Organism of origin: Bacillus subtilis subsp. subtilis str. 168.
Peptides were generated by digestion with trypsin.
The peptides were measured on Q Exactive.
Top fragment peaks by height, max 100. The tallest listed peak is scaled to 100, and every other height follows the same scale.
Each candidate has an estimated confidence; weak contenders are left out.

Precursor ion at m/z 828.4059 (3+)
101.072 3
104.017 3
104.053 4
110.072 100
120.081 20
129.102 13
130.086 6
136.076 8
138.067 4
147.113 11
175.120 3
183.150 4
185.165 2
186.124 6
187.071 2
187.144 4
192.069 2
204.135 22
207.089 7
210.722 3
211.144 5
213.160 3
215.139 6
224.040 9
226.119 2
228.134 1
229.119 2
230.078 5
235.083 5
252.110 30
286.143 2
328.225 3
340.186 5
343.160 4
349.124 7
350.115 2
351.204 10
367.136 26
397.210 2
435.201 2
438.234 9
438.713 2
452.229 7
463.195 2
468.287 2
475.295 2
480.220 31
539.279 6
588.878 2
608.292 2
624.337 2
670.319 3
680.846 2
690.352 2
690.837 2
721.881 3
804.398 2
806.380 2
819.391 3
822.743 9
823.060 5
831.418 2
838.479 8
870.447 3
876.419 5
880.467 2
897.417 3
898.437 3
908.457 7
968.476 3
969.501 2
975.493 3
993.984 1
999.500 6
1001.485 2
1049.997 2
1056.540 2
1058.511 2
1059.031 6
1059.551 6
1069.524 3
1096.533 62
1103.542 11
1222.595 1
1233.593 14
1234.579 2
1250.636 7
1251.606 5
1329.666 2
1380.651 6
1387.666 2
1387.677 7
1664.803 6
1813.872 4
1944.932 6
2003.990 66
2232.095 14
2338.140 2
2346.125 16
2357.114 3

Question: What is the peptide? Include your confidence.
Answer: HNDLPIEGVQFHPESIMTSFGK
Estimated probability: 0.99

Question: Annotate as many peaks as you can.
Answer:
y1: 147.113
y2: 204.135
y3: 351.204
y4: 438.234
y5: 539.279
y6: 670.319
y8: 870.447
y9: 999.500
y10: 1096.533
y11: 1233.593
y12: 1380.651
y12^2: 690.837
y14^2: 804.398
y15: 1664.803
y16^2: 897.417
y18: 2003.990
y19^2: 1059.031
y20: 2232.095
y21: 2346.125
b2: 252.110
b3: 367.136
b4: 480.220
b6: 690.352
b7: 819.391
b8: 876.419
b8^2: 438.713
b9: 975.493
b10: 1103.542
b11: 1250.636
b12: 1387.677
b16: 1813.872
b17: 1944.932
y1-18: 129.102
y1-17: 130.086
y2-18: 186.124
y11-18^2: 608.292
y18-17^2: 993.984
b2-17: 235.083
b3-18: 349.124
b3-17: 350.115
b4-17: 463.195
b16-18^2: 898.437
b19-17^2: 1058.511
p-17^3: 822.743
internal LP-28: 183.150
internal EG: 187.071
internal LP: 211.144
internal VQ: 228.134
internal DL: 229.119
internal ND: 230.078
internal PIE: 340.186
internal NDL: 343.160
internal PIEG: 397.210
internal PIEGVQ: 624.337
Imm-Q: 101.072
Imm-M: 104.053
Imm-H: 110.072
Imm-F: 120.081